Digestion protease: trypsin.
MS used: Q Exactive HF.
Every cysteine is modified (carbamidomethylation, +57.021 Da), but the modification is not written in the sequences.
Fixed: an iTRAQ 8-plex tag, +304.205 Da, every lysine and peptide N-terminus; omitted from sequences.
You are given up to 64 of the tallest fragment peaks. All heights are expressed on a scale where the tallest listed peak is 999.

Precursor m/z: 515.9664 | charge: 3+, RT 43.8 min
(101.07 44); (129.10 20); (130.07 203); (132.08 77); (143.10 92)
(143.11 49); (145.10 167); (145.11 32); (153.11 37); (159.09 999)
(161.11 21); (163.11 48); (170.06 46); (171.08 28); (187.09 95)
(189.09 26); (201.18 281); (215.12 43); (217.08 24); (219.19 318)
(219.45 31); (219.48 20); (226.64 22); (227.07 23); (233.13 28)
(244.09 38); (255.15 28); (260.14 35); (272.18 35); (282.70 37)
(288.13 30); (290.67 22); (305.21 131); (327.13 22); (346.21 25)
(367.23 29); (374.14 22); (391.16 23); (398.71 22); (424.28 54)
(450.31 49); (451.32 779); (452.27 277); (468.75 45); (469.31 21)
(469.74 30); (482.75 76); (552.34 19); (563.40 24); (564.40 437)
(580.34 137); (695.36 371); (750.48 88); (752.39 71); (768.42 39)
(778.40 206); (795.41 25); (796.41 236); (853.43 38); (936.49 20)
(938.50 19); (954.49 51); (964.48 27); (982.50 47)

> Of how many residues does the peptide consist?
7 residues long.

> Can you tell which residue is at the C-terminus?
Lysine, i.e. K.

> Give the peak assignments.
451.32 (y1), 564.40 (y2), 282.70 (y2(2+)), 750.48 (y3), 580.34 (b2), 695.36 (b3), 796.41 (b4), 982.50 (b5), 367.23 (y3-NH3(2+)), 778.40 (b4-H2O), 964.48 (b5-H2O), 424.28 (a1), 552.34 (a2), 768.42 (a4), 954.49 (a5), 189.09 (DT-CO internal), 217.08 (DT internal), 244.09 (QD internal), 260.14 (TW-CO internal), 288.13 (TW internal), 101.07 (Imm-Q), 159.09 (Imm-W), 305.21 (tag ion)

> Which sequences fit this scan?
FQDTWLK
Estimated probability: 99%

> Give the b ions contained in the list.
b2, b3, b4 and b5.